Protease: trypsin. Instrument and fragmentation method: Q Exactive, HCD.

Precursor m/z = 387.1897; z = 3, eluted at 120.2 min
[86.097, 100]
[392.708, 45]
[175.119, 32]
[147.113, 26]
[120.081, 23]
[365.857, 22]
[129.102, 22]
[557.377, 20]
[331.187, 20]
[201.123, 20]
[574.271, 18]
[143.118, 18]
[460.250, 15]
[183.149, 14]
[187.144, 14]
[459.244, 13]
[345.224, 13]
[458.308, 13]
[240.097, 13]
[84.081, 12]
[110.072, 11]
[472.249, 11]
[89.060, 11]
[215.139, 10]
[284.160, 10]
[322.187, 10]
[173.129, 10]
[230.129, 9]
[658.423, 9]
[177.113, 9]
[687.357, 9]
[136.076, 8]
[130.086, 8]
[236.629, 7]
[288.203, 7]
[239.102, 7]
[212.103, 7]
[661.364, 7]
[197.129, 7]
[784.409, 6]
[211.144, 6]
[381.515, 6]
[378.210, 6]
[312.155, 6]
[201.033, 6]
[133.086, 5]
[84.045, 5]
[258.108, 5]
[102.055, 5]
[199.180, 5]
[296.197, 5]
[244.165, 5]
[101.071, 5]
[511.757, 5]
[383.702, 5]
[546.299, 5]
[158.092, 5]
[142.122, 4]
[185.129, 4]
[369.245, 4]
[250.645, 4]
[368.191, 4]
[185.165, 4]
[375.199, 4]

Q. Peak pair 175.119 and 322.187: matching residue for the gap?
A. A gap of 147.068 fits phenylalanine (F), residue mass 147.068.

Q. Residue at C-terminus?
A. Arginine [R].

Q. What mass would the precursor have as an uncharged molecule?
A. Neutral mass = 3 × (m/z − 1.00728) = 1158.547 Da.

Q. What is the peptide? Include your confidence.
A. M[Oxidation]DLPIDHFR
Certainty: secure, 99%
Alternatives: none in contention

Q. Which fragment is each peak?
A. 86.097 (imm. L/I), 110.072 (imm. H), 120.081 (imm. F), 158.092 (y1-NH3), 175.119 (y1), 230.129 (y3²⁺), 312.155 (b3-CH4SO), 322.187 (y2), 365.857 (parent-CH4SO³⁺), 381.515 (parent-NH3³⁺), 383.702 (y6-H2O²⁺), 392.708 (y6²⁺), 459.244 (y3), 574.271 (y4), 687.357 (y5), 784.409 (y6)

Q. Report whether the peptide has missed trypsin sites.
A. There are none.